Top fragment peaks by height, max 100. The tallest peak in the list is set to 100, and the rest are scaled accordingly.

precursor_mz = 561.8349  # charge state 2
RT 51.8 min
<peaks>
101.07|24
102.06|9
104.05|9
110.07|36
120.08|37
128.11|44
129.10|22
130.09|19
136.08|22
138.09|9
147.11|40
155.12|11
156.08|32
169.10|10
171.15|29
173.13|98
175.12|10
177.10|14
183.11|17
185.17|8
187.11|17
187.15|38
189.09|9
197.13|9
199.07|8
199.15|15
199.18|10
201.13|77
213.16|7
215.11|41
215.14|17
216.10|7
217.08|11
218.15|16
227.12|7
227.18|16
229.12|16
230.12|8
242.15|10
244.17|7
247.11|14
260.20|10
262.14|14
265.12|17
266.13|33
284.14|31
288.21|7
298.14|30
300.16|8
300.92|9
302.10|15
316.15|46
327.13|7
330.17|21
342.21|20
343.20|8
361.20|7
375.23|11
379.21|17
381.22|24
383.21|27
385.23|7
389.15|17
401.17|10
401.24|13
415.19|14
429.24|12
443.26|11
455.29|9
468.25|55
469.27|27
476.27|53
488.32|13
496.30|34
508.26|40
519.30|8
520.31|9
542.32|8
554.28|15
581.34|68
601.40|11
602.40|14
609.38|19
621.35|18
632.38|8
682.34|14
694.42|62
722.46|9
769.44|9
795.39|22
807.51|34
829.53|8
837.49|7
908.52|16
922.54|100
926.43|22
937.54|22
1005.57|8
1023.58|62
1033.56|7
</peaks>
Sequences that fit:
- VTDLLLSYAK, 0.90
PTMs: none
Elemental formula: C52H87N11O16
Error: +19.6 ppm
Residues the ladder does not order: none
Marked peaks:
ion	m/z
y(1)-H2O	129.10
y(1)-NH3	130.09
Y immonium	136.08
y(1)	147.11
a(2)	173.13
b(2)-H2O	183.11
b(2)	201.13
y(2)	218.15
b(3)-H2O	298.14
b(3)	316.15
internal TDL	330.17
internal DLL	342.21
y(3)	381.22
a(4)	401.24
b(4)	429.24
internal TDLL	443.26
internal DLLL	455.29
y(4)	468.25
b(5)	542.32
y(5)	581.34
y(6)	694.42
y(7)	807.51
y(8)	922.54
y(9)-H2O	1005.57
y(9)	1023.58
Likely interfering peptide: HQIELQDTQLTPAHLAGMIK (4+), giving y(2) 260.20, b(2) 266.13, b(3) 379.21, b(4) 508.26, y(5) 519.30, b(5) 621.35, y(7) 769.44, y(9) 937.54

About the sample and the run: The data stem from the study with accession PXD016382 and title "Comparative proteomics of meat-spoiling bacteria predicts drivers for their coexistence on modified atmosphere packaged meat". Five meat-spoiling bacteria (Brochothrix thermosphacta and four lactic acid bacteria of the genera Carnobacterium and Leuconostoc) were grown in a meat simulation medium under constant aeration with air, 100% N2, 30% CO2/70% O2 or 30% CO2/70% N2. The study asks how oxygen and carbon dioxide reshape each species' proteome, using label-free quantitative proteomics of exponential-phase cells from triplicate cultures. Conditions of this sample: material: bacterial cells; medium: meat simulation medium; time: exponential growth phase. Proteins were proteolysed with trypsin. Spectra from Q Exactive HF-X, fragmentation method HCD.